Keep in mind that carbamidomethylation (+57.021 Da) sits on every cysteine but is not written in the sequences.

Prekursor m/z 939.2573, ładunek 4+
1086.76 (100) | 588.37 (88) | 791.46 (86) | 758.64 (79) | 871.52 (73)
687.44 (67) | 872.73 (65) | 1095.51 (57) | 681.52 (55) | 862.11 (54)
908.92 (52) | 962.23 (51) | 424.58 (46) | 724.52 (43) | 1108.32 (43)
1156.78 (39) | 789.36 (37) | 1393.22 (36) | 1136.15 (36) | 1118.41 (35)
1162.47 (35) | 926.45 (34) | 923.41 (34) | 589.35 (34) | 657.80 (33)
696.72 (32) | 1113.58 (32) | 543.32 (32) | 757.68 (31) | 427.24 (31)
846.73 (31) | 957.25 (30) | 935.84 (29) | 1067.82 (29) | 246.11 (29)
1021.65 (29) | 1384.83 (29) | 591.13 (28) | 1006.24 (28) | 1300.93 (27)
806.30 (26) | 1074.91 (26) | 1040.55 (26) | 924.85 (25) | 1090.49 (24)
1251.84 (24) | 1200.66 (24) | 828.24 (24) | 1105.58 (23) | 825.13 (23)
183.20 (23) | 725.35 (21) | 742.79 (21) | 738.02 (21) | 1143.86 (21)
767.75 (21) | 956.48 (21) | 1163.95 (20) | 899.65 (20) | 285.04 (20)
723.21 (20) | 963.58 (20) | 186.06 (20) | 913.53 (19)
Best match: AAEISAILKEQIKNFGQEAEVTEVGQVLAVGDGIAR
ID confidence: fairly confident
Mods: none; Calculated monoisotopic mass: 3752.9949 Da; Precursor mass error: +1.4 ppm; Share of listed intensity explained: 36%; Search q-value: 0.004; Protein: ATP synthase subunit alpha (atpA, A9W2R3); Location: 5-40; Order not shown by the fragments: A1-A6, I7-Q11, I12-Q17, E23-Q26, G31-I34, A35-R36
Fragment ions: y2 (246.11), b6 (543.32), y6 (588.37), y6 isotope (589.35), b18^3 (657.80), b19^3 (681.52), y7 (687.44), b20^3 (724.52), b21^3 (757.68), y8 (758.64), b22^3 (791.46), y9 (871.52), y19^2 (957.25), b27^3 (962.23), y21-18^2 (1040.55), y25^2 (1300.93), b26^2 (1393.22)

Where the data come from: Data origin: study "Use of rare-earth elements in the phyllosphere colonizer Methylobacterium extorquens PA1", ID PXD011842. Origin (species): Methylorubrum extorquens PA1. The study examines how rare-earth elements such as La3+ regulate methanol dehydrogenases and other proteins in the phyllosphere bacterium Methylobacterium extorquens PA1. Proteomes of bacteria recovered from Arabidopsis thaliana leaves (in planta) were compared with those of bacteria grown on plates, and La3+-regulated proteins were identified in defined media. Sample details: strain: PA1; material: bacterial cells. Digested with trypsin. Acquisition details: instrument Orbitrap Fusion, fragmentation HCD. Expect fragment mass errors of up to 0.5 m/z.